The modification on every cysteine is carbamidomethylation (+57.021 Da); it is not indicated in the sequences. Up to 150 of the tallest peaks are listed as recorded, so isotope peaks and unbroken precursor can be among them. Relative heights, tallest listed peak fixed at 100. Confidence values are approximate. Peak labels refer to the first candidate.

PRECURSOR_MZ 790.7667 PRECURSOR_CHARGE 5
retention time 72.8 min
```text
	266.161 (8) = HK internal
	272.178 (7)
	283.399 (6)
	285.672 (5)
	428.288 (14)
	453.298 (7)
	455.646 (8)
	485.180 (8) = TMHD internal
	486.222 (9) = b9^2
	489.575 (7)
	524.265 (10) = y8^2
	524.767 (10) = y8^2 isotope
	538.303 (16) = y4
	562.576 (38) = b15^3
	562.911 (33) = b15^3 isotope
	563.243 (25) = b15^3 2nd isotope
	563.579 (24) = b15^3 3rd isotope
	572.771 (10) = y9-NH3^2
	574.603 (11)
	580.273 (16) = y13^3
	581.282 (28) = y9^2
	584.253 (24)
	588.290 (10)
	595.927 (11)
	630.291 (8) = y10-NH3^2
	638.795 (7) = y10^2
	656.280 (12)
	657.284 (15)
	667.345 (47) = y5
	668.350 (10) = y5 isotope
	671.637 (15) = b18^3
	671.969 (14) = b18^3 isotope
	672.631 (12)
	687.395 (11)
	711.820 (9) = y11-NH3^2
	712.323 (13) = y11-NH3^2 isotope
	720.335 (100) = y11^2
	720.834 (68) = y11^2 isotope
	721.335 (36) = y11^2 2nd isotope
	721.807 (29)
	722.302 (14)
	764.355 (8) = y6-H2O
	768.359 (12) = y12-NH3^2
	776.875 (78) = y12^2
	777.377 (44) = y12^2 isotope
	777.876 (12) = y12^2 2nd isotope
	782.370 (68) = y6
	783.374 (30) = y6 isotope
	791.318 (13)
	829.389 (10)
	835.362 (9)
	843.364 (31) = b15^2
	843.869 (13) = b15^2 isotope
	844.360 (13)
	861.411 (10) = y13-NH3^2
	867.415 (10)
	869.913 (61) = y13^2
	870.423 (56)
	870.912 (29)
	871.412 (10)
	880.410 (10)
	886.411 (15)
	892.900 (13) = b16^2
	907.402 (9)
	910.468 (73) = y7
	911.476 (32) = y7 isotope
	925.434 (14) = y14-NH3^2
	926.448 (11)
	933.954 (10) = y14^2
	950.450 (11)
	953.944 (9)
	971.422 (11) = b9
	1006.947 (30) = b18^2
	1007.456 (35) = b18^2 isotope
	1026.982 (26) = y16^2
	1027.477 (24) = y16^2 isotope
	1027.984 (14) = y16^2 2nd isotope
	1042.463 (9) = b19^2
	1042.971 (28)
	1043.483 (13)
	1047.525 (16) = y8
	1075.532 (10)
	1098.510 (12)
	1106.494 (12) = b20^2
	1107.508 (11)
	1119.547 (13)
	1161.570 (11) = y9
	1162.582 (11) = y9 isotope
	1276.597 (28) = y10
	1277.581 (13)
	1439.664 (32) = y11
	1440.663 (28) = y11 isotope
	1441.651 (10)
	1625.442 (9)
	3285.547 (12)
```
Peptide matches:
1) SGVMSEKDHMVTMHDVLDAQWLYDNHKDESYLR (0.99)
Formula: C170H257N47O56S3
Calculated monoisotopic mass: 3948.7869 Da
Matched intensity: 71%
Backbone bonds with an ion: 16 of 32
Source protein: H/ACA ribonucleoprotein complex subunit DKC1 (DKC1, O60832)
Location: 251-283
Species: Homo sapiens
Observed mass: 3948.797 Da
Residues whose order the peaks leave open: S1-H9, M10-D15, S30-R33

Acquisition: Taxonomy: Homo sapiens. Proteins were subjected to digestion with trypsin. Note that fragmentation was by HCD.